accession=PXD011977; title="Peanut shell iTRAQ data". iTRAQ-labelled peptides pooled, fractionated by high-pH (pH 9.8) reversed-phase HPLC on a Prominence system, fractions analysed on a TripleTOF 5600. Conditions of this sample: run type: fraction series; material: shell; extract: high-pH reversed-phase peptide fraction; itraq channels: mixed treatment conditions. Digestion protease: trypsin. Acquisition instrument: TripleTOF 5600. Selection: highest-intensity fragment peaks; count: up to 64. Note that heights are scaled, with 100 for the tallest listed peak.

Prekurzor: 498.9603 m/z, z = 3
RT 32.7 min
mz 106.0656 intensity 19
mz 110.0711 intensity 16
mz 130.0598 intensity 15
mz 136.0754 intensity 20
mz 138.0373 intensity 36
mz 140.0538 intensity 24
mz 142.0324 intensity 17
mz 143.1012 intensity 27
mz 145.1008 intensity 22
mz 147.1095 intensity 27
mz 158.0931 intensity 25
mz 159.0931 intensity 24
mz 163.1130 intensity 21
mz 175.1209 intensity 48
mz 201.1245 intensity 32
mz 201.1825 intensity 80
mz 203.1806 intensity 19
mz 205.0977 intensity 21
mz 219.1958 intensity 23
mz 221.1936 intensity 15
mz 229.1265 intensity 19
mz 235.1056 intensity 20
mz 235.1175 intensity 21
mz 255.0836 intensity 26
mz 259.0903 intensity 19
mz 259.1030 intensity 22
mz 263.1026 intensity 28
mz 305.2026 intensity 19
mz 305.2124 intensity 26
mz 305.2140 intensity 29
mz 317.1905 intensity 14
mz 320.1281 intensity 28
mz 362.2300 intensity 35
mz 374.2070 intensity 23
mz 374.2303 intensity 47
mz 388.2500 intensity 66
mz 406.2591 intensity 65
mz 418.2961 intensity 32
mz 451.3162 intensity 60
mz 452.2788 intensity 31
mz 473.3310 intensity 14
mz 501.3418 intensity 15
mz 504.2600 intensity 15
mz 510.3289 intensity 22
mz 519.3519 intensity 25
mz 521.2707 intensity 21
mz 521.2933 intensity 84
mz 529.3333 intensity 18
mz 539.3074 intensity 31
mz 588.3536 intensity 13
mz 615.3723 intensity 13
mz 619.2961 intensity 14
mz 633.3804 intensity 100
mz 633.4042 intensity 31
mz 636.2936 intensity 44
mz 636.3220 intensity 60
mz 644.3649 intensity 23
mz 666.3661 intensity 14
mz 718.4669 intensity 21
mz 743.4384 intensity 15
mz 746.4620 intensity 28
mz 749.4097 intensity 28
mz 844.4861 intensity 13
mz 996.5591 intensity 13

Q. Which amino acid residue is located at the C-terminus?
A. R, arginine.

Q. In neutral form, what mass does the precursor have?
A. Multiplying (m/z − 1.00728) by 3 gives a neutral mass of 1493.859 Da.

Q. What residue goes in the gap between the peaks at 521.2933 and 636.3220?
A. The gap is 115.0287, which matches aspartate (D), residue mass 115.0269.

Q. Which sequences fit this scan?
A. [iTRAQ8plex]-TINLIDFGAAR - near certain, 99%

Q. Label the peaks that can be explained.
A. 633.38 = b_3+, 521.29 = y_5+, 406.26 = b_1+, 636.32 = y_6+, 175.12 = y_1+, 305.21 = cleaved tag, 746.46 = b_4+, 320.13 = int(DFG), 158.09 = y_1-NH3+, 519.35 = b_2+, 229.13 = y_2-NH3+, 504.26 = y_5-NH3+, 501.34 = b_2-H2O+, 317.19 = y_3+, 615.37 = b_3-H2O+

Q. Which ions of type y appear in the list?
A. y1, y3, y5 and y6.

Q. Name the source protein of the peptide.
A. ABC1 atypical kinase-like domain-containing protein (Ahy_B10g106113, A0A444X9V4), residues 504 to 514.